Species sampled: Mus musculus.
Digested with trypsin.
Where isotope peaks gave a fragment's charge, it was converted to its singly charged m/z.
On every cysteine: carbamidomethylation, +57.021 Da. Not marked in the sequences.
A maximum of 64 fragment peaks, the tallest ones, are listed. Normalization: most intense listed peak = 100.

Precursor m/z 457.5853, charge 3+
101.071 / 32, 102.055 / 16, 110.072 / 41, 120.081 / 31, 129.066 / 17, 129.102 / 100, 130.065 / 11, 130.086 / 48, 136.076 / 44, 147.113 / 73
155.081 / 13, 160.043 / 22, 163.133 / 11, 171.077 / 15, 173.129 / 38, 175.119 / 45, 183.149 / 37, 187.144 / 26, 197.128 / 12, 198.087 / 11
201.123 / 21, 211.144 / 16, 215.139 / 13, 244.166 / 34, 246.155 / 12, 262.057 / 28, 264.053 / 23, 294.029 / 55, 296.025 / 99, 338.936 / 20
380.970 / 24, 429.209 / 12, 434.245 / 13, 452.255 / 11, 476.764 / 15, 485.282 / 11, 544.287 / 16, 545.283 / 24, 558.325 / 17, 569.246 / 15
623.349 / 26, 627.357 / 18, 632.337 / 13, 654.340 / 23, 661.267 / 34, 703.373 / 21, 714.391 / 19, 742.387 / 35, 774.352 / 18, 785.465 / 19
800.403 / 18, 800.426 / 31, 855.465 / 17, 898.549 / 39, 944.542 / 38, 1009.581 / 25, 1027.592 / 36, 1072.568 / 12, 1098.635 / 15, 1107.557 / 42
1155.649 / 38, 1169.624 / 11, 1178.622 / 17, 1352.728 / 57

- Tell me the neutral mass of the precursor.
  Computed: 1369.734 Da. Method: (m/z − 1.00728) × 3.

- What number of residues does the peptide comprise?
  Length: 14 residues.

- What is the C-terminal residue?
  Residue: lysine (K).

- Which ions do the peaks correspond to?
  y1 at 147.113, y6 at 558.325, y8 at 785.465, y9 at 898.549, y10 at 1027.592, y11 at 1098.635, y12 at 1155.649, y1-H2O at 129.102, y1-NH3 at 130.086, y10-H2O at 1009.581, b2-H2O at 198.087, b12-H2O at 1107.557, a1 at 101.071, imm. E at 102.055

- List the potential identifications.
  QSGAELARPGASVK
Certainty: confident, 99%